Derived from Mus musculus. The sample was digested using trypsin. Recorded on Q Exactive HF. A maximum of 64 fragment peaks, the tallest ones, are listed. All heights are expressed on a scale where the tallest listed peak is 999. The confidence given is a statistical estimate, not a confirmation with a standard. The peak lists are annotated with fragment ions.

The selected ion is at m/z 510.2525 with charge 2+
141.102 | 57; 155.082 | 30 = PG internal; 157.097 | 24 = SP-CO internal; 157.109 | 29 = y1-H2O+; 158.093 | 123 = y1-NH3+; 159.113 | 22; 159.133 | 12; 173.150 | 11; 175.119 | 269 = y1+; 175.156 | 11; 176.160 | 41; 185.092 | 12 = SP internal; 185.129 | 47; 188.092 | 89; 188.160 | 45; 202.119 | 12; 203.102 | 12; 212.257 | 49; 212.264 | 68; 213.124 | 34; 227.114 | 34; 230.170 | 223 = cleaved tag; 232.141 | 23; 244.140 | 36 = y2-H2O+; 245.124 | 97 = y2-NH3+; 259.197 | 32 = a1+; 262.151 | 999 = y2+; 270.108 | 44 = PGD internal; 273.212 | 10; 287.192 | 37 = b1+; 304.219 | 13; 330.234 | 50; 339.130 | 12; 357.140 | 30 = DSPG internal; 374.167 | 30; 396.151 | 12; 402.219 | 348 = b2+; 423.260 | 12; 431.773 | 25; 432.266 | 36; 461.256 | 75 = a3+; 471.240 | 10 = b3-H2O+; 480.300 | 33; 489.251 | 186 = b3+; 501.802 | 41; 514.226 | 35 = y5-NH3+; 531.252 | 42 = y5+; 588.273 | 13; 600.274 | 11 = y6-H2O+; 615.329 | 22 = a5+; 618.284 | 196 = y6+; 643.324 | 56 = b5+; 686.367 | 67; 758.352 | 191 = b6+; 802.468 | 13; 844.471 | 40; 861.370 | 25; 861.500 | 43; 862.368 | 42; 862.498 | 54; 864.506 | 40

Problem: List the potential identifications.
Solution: [TMT6plex]-GDSPGDSR
Estimated probability: 0.99